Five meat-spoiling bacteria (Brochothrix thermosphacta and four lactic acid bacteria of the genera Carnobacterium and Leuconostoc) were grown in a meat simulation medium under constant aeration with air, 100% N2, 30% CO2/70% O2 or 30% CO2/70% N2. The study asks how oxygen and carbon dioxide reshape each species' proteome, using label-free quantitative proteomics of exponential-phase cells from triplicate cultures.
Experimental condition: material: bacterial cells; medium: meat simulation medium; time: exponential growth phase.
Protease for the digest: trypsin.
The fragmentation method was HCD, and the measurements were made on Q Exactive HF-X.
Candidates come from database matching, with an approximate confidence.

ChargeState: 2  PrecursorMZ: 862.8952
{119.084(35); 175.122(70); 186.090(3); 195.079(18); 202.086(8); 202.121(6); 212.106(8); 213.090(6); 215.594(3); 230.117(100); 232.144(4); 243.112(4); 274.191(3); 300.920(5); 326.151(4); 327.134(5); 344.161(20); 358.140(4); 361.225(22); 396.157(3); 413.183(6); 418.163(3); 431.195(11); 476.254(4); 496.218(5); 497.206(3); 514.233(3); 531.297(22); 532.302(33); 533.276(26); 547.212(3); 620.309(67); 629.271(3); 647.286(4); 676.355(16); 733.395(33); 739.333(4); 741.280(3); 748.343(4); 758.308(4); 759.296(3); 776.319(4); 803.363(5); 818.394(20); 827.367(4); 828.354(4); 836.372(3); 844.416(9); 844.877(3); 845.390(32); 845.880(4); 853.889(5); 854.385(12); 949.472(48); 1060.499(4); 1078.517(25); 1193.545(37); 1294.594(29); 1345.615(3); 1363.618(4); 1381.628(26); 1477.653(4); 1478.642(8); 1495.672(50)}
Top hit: TQNSTDESEISGDSVR (99%)
Monoisotopic mass: 1723.7497 Da | Explained intensity: 73% | Bond coverage: 13 of 15 | Residues the ladder does not order: T1-Q2, S8-E9
Peak assignments:
{119.084(35) unknown; 175.122(70) y1; 186.090(3) unknown; 195.079(18) unknown; 202.086(8) int(NS); 202.121(6) a2; 212.106(8) b2-H2O; 213.090(6) b2-NH3; 215.594(3) unknown; 230.117(100) b2; 232.144(4) unknown; 243.112(4) int(QN); 274.191(3) y2; 300.920(5) unknown; 326.151(4) b3-H2O; 327.134(5) b3-NH3; 344.161(20) b3; 358.140(4) unknown; 361.225(22) y3; 396.157(3) unknown; 413.183(6) b4-H2O; 418.163(3) int(NSTD); 431.195(11) b4; 476.254(4) y4; 496.218(5) unknown; 497.206(3) unknown; 514.233(3) b5-H2O; 531.297(22) unknown; 532.302(33) unknown; 533.276(26) y5; 547.212(3) unknown; 620.309(67) y6; 629.271(3) unknown; 647.286(4) unknown; 676.355(16) unknown; 733.395(33) y7; 739.333(4) y14-H2O²⁺; 741.280(3) unknown; 748.343(4) y14²⁺; 758.308(4) b7-H2O; 759.296(3) b7-NH3; 776.319(4) b7; 803.363(5) y15-H2O²⁺; 818.394(20) unknown; 827.367(4) unknown; 828.354(4) unknown; 836.372(3) unknown; 844.416(9) unknown; 844.877(3) unknown; 845.390(32) unknown; 845.880(4) unknown; 853.889(5) precursor-H2O²⁺; 854.385(12) precursor-NH3²⁺; 949.472(48) y9; 1060.499(4) y10-H2O; 1078.517(25) y10; 1193.545(37) y11; 1294.594(29) y12; 1345.615(3) unknown; 1363.618(4) y13-H2O; 1381.628(26) y13; 1477.653(4) y14-H2O; 1478.642(8) y14-NH3; 1495.672(50) y14}